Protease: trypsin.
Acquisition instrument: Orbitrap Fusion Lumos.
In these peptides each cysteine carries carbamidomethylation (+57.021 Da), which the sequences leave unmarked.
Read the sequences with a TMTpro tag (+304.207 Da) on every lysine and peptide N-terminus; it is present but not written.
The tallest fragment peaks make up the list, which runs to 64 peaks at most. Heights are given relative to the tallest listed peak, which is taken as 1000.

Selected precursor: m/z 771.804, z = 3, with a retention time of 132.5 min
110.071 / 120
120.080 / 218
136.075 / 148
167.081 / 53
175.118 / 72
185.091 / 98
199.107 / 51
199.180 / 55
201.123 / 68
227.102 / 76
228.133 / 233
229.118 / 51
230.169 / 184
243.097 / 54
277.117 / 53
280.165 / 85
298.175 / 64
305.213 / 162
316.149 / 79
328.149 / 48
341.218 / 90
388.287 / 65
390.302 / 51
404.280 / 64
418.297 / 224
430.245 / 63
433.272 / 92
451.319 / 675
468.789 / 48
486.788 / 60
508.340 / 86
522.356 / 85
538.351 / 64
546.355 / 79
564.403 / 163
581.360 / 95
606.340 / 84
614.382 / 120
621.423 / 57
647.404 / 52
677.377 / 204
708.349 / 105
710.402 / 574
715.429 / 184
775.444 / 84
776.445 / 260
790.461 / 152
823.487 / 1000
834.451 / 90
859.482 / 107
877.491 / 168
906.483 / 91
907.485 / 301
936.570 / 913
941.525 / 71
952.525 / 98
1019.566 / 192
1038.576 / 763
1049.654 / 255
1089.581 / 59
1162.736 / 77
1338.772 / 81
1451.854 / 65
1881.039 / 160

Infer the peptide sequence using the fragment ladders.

The precursor ion (m/z 771.804, charge 3+) has a neutral mass of 2312.390 Da.

y ions in order from the C-terminus, measured from water plus a proton (19.018):
y1 451.319: +432.301 = K(+304.21)
y2 614.382: +163.063 = Y
y3 715.429: +101.047 = T
y5 941.525: +226.096 = maybe E + P; order not shown
y6 1038.576: +97.051 = P
MH+ exceeds the last y ion by 1274.82, corresponding to a stretch that the mass alone does not identify

With a proton (1.007) as the starting point, the b ladder from the N-terminus reads:
b1 418.297: +417.290 = L/I with the terminal +304.21
b2 581.360: +163.063 = Y
b3 710.402: +129.042 = E
b4 823.487: +113.085 = L/I
b5 936.570: +113.083 = L/I
b6 1049.654: +113.084 = L/I
b7 1162.736: +113.082 = L/I

Joining the ladders at b 1162.736 and y 1038.576: 113.09 = L/I

Reading, N- to C-terminus: LYELLLLLP<gap 226.096>TYK (unresolved stretches are given as masses). I and L are not distinguished.

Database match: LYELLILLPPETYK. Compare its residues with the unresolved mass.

The gap of 226.096 is PE, calculated 226.095.
Its calculated mass is 2312.389 Da, and the precursor gives 2312.390.

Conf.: 0.99
Annotated peaks:
imm Y 136.075
int. PE-CO 199.107
int. PE 227.102
cleaved tag 305.213
int. PET 328.149
a1 390.302
b1 418.297
y1 451.319
b2 581.360
y2 614.382
b3 710.402
y3 715.429
b4 823.487
b5 936.570
y5 941.525
y6 1038.576
b6 1049.654
b7 1162.736
Apparently also in the isolation window: TAEALSLDAALFELIK/3 at m/z 771.79, with y2 564.403, b3 606.340, b4 677.377, b5 790.461, b6 877.491